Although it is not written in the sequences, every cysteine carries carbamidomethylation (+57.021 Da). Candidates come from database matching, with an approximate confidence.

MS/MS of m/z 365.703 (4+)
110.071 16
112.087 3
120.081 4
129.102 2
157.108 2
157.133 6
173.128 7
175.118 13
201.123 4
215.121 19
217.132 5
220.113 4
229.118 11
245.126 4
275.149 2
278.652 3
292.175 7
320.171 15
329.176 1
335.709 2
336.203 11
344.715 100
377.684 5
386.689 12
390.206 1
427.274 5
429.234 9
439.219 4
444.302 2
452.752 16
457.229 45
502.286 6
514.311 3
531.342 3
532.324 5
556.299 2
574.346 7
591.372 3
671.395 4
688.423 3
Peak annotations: y1 +R at 175.118, y3 +IR at 444.302, y4 +F at 591.372, y5 +P at 688.423, y5^2 at 344.715, y7^2 +TD at 452.752, y8^2 +V at 502.286, b2 +RY at 320.171, b3 +H at 457.229, b3^2 at 229.118, b4 +V at 556.299, b4^2 at 278.652, b5^2 +T at 329.176, b6^2 +D at 386.689, b10^3 at 429.234, y1-18 at 157.108, y3-17 at 427.274, y4-17 at 574.346, y5-17 at 671.395, y5-17^2 at 336.203, b3-18 at 439.219, b3-18^2 at 220.113, b6-18^2 at 377.684, a2 at 292.175, internal VT-28 at 173.128, internal VT at 201.123, internal PF-28 at 217.132, internal PF at 245.126, internal PFIR at 514.311, imm(H) at 110.071, imm(R-17) at 112.087, imm(F) at 120.081
Proposed sequence: RYHVTDPFIRR - secure, 99%
PTMs: none | Chemical formula: C66H102N22O16 | Calculated monoisotopic mass: 1458.7844 Da | Share of listed intensity explained: 89% | Bonds covered: 8 of 10 | Precursor neutral mass: 1458.783 Da | Order taken from the database: R1-Y2, I9-R10

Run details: Species of origin: Homo sapiens. Digestion enzyme: trypsin. Acquired with HCD fragmentation.